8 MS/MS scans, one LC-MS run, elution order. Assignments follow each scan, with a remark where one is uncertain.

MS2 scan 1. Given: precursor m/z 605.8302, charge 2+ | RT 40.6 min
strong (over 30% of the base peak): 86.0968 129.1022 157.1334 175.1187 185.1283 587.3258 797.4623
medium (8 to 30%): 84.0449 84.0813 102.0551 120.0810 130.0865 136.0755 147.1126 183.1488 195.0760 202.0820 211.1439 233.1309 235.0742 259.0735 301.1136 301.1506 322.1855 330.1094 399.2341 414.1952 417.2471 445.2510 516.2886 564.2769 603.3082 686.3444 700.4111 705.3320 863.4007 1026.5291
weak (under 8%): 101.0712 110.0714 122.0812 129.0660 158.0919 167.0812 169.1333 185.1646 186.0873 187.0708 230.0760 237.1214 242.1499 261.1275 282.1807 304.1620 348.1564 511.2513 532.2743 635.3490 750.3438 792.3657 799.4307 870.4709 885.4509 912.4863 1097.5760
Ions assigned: no ion series assigned
Proposed peptides: unknown
Neutral mass: 1209.646 Da

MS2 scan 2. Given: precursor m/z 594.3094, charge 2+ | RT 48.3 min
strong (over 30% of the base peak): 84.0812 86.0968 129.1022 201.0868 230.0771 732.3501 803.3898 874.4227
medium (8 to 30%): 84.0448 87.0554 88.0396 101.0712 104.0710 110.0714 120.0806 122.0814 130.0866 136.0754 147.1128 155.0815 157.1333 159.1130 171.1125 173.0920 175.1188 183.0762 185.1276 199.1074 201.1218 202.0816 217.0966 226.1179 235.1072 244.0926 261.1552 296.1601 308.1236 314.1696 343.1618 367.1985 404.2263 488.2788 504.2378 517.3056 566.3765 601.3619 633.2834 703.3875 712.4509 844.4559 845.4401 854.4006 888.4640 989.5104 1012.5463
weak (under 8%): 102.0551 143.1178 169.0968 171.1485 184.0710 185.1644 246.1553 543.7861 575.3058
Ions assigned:
m/z 84.04: imm. E-H2O
m/z 84.08: imm. K-NH3
m/z 86.10: imm. L/I
m/z 87.06: a1
m/z 88.04: imm. D
m/z 102.06: imm. E
m/z 129.10: y1-H2O
m/z 130.09: y1-NH3
m/z 147.11: y1
m/z 202.08: a2
m/z 230.08: b2
m/z 261.16: y2
m/z 343.16: b3
m/z 488.28: y4
m/z 601.36: y5
m/z 844.46: y7
Proposed peptides:
1. NDINELNLNK selected as M+1 [0.85]
Share of listed intensity explained: 34%
Cleavages seen: 6 of 9
Neutral mass: 1186.604 Da (M+1 peak)
Stretches of unproven order: N1-D2, N4-E5, N7-L8

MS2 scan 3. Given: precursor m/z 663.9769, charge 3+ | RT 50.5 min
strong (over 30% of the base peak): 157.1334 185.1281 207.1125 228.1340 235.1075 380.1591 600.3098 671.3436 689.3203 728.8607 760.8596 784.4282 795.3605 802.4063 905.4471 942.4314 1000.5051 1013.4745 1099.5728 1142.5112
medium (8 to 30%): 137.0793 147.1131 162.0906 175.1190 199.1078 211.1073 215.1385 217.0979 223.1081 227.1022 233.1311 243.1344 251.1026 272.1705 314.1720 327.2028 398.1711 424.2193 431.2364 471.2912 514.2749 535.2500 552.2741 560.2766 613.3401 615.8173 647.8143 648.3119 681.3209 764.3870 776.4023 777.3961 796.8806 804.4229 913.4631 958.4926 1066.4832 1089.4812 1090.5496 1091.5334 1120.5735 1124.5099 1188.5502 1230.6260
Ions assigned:
m/z 175.12: y1
m/z 207.11: a2
m/z 217.10: b2-H2O
m/z 235.11: b2
m/z 272.17: y2
m/z 380.16: b3-H2O
m/z 398.17: b3
m/z 514.27: y4
m/z 613.34: y5
m/z 615.82: y11-CH4SO²⁺
m/z 647.81: y11²⁺
m/z 648.31: y11²⁺ M+1
m/z 728.86: y13-CH4SO²⁺
m/z 760.86: y13²⁺
m/z 776.40: y6
m/z 795.36: b14²⁺
m/z 905.45: y7
m/z 1090.55: y9
m/z 1230.63: y11-CH4SO
Proposed peptides:
1. FSYAPEGM[Oxidation]GKEYVNQPR selected as M+1 [0.98]
Share of listed intensity explained: 30%
Cleavages seen: 12 of 16
Neutral mass: 1988.909 Da (M+1 peak)
Stretches of unproven order: F1-S2, P5-E6, G7-M8, G9-K10

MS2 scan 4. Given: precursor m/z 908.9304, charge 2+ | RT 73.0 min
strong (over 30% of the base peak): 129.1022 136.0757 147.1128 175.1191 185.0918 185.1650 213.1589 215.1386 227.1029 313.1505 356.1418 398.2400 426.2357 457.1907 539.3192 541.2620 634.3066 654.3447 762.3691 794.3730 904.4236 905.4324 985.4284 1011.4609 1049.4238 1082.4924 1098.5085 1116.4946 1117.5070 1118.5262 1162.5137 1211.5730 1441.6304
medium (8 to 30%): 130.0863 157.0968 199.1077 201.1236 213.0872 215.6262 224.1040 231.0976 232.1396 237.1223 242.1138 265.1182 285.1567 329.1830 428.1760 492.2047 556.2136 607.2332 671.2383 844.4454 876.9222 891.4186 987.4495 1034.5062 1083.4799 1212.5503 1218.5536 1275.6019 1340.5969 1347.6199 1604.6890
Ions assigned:
m/z 129.10: y1-H2O
m/z 130.09: y1-NH3
m/z 136.08: imm. Y
m/z 147.11: y1
m/z 185.17: a2
m/z 201.12: y2-NH3
m/z 213.16: b2
m/z 329.18: y3-H2O
m/z 634.31: y6
m/z 1011.46: y9
m/z 1082.49: y10
m/z 1340.60: y12
m/z 1441.63: y13
m/z 1604.69: y14
Proposed peptides:
1. LVYTEEADYVTADEAK [0.90]
Share of listed intensity explained: 23%
Cleavages seen: 7 of 15
Protein: Sulphate adenylyltransferase catalytic domain-containing protein (PANT1444_LOCUS11597, A0A7S0EPR6)
Neutral mass: 1815.846 Da
Stretches of unproven order: L1-V2, D8-V10, T11-A15

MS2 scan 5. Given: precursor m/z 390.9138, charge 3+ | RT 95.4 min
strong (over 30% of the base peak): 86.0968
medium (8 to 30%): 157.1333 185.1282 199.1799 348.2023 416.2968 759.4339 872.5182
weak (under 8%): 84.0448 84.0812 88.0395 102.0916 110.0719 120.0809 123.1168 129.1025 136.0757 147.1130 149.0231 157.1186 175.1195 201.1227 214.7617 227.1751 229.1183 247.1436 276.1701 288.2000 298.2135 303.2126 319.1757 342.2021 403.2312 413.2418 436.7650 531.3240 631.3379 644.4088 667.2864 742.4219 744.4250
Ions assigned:
m/z 84.08: imm. K-NH3
m/z 86.10: imm. L/I
m/z 88.04: imm. D
m/z 129.10: y1-H2O
m/z 147.11: y1
m/z 157.13: a2
m/z 185.13: b2
m/z 199.18: internal-LL-CO
m/z 201.12: internal-LD-CO
m/z 227.18: internal-LL
m/z 229.12: internal-LD
m/z 298.21: b3
m/z 303.21: y2
m/z 342.20: internal-LLD
m/z 413.24: internal-ALLD
m/z 416.30: y3
m/z 436.77: y7²⁺
m/z 531.32: y4
m/z 644.41: y5
m/z 759.43: y6
m/z 872.52: y7
Proposed peptides:
1. IALLDIDLRK selected as M+1 [0.99]
Share of listed intensity explained: 82%
Cleavages seen: 8 of 9
Neutral mass: 1169.720 Da (M+1 peak)
Stretches of unproven order: I1-A2

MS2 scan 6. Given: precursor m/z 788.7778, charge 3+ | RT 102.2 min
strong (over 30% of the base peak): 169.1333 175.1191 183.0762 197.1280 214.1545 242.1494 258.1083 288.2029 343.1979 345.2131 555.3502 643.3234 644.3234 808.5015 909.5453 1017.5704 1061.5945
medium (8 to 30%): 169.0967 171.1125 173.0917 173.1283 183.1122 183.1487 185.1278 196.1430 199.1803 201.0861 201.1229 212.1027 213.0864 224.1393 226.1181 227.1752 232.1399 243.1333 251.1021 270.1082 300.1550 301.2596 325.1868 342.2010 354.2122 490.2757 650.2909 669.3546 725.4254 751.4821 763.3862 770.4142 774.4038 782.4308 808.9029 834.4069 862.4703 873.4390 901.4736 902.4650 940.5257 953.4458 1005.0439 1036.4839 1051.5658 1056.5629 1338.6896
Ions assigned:
m/z 214.15: a2
m/z 224.14: b2-H2O
m/z 242.15: b2
m/z 300.16: internal-LEG
m/z 345.21: y3
m/z 555.35: y5
m/z 669.35: b12-H2O²⁺
m/z 751.48: y7
m/z 782.43: p-H2O³⁺
m/z 808.50: y8
m/z 909.55: y9
m/z 940.53: y18²⁺
m/z 1005.04: y19²⁺
m/z 1051.57: b9-NH3
m/z 1061.59: y20²⁺
m/z 1338.69: b12-NH3
Proposed peptides:
1. QIIESVRLEGTEVTGPVPLPTK selected as M+1 [0.90]
Share of listed intensity explained: 34%
Cleavages seen: 8 of 21
Neutral mass: 2363.312 Da (M+1 peak)
Stretches of unproven order: Q1-I2, S5-V13, P16-V17, P18-L19, P20-K22

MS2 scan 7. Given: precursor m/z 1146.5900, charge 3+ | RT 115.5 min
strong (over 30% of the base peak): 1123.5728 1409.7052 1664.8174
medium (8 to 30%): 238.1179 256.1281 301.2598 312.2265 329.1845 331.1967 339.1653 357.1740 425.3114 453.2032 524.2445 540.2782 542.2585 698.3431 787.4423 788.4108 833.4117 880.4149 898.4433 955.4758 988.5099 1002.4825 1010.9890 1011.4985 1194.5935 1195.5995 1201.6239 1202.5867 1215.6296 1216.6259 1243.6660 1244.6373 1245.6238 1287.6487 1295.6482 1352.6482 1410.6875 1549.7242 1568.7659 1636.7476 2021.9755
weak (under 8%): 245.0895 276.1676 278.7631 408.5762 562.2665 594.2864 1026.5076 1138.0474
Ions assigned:
m/z 238.12: internal-PTG-H2O
m/z 256.13: internal-PTG
m/z 276.17: y2
m/z 312.23: b3
m/z 357.17: internal-PTGT
m/z 425.31: b4
m/z 540.28: y4
m/z 594.29: y5-NH3
m/z 698.34: y6
m/z 898.44: y8
m/z 955.48: y9
m/z 988.51: b9
m/z 1002.48: y22-NH3²⁺
m/z 1010.99: y22²⁺
m/z 1011.50: y22²⁺ M+1
m/z 1026.51: y10
m/z 1123.57: y11
m/z 1194.59: y12
m/z 1195.60: y12 M+1
m/z 1215.63: b11
m/z 1216.63: b11 M+1
m/z 1244.64: y27-NH3²⁺
m/z 1295.65: y13
m/z 1352.65: y14
m/z 1409.71: y15
m/z 1549.72: y17-H2O
m/z 1664.82: y18
Proposed peptides:
1. VIVIYNDNGQVSLPTGTPSAGGTAPAGSLSAYTTR selected as M+2 [0.90]
Share of listed intensity explained: 66%
Cleavages seen: 17 of 34
Neutral mass: 3436.748 Da (M+2 peak)
Stretches of unproven order: V1-V3, Y5-G9, Q10-V11, S12-L13, P14-T17, P18-A20, S28-L29, S30-A31, Y32-T33, T34-R35

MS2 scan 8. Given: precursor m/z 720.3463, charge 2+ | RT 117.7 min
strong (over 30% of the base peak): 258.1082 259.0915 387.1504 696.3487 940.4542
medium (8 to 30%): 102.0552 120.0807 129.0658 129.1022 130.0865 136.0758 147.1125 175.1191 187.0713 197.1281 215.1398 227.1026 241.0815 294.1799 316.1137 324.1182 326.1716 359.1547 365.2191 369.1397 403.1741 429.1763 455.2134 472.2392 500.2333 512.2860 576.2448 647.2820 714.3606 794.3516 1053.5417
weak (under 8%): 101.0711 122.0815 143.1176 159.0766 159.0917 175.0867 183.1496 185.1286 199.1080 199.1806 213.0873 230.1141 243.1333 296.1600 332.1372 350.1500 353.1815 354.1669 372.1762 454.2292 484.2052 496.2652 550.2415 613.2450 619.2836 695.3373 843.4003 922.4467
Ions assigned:
m/z 101.07: a2
m/z 102.06: imm. E
m/z 120.08: imm. F
m/z 129.07: b2
m/z 129.10: y1-H2O
m/z 130.09: y1-NH3
m/z 147.11: y1
m/z 159.08: internal-GE-CO
m/z 159.09: imm. W
m/z 187.07: internal-GE
m/z 199.11: internal-PE-CO
m/z 215.14: internal-EI-CO
m/z 227.10: internal-PE
m/z 230.11: a3
m/z 241.08: internal-EE-H2O
m/z 243.13: internal-EI
m/z 258.11: b3
m/z 259.09: internal-EE
m/z 294.18: y2
m/z 316.11: internal-GEE
m/z 350.15: internal-W[Oxidation]F
m/z 354.17: internal-EEI-H2O
m/z 359.15: a4
m/z 365.22: y3
m/z 369.14: b4-H2O
m/z 372.18: internal-EEI
m/z 387.15: b4
m/z 429.18: internal-PEW[Oxidation]
m/z 472.24: a5
m/z 500.23: b5
m/z 512.29: y4
m/z 576.24: internal-PEW[Oxidation]F
m/z 647.28: internal-PEW[Oxidation]FA
m/z 714.36: y5
m/z 794.35: internal-PEW[Oxidation]FAF
m/z 843.40: y6
m/z 922.45: y7-H2O
m/z 940.45: y7
m/z 1053.54: y8
Proposed peptides:
1. AGEEIPEW[Oxidation]FAFK [0.90]
Share of listed intensity explained: 76%
Cleavages seen: 10 of 11
Protein: Sulphate adenylyltransferase catalytic domain-containing protein (PANT1444_LOCUS11597, A0A7S0EPR6)
Neutral mass: 1438.678 Da
Stretches of unproven order: A1-G2

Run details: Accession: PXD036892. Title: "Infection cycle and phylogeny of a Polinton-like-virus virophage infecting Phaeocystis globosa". Viral lysates: SDS lysis, SDS-PAGE and in-gel trypsin digestion, 60 min gradient. Cells: SDS lysis, bead beating and sonication, S-Trap in-solution trypsin digestion, 120 min gradient. Nano-LC-MS/MS on Q Exactive Plus or HF, positive mode, data-dependent HCD. The sample: method: Q Exactive HF. The enzyme used for digestion was trypsin. Fragmented by HCD.